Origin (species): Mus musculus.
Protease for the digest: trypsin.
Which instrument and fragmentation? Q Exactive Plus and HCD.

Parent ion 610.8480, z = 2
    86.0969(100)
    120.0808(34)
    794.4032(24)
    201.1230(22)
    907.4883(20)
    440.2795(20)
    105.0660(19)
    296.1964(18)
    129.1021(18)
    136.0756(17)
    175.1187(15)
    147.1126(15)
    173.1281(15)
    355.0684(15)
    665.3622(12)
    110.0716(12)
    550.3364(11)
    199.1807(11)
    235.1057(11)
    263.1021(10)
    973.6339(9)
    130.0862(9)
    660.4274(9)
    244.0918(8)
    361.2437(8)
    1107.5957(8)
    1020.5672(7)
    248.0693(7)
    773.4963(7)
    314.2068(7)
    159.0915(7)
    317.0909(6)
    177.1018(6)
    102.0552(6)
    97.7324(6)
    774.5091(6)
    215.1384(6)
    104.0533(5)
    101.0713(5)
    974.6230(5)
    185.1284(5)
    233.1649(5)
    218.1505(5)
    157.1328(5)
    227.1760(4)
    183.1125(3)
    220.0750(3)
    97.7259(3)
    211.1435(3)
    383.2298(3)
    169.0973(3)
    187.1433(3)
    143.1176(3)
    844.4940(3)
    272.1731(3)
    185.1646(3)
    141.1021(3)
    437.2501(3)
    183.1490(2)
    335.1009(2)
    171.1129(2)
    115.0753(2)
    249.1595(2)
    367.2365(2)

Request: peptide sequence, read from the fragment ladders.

Precursor record: m/z 610.8480 | charge 2+ | neutral mass 1219.681 Da.

y series (read from the C-terminus; start 19.018, water plus a proton):
y1 175.1187: +156.1009 = R
y3 437.2501: +262.1314 = tentatively V + Y, order unknown
y4 550.3364: +113.0863 = L/I
y5 665.3622: +115.0258 = D
y6 794.4032: +129.0410 = E
y7 907.4883: +113.0851 = L/I
y8 1020.5672: +113.0789 = L/I
y9 1107.5957: +87.0285 = S
Subtracting the last y ion from MH+: 113.09 = L/I

b ladder, read from the N-terminal end, beginning with a proton (1.007):
b2 201.1230: +200.1157 = tentatively L/I + S, or T + V, order unknown
b3 314.2068: +113.0838 = L/I

What the steps support is LSLLEDL<gap 262.1314>R; they leave the rest open. L = Leu or Ile.

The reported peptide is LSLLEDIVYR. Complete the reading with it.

- VY: calculated 262.132, observed 262.1314
Peptide mass: 1219.681 Da (calculated).

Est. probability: 99%
Fragment matches:
ion	m/z
y1	175.12
y3	437.25
y4	550.34
y5	665.36
y6	794.40
y7	907.49
y8	1020.57
y9	1107.60
b2	201.12
b3	314.21
b2-18	183.11
b3-18	296.20
a2	173.13
int LL-28	199.18
int LL	227.18
immonium L/I	86.10
immonium E	102.06
immonium Y	136.08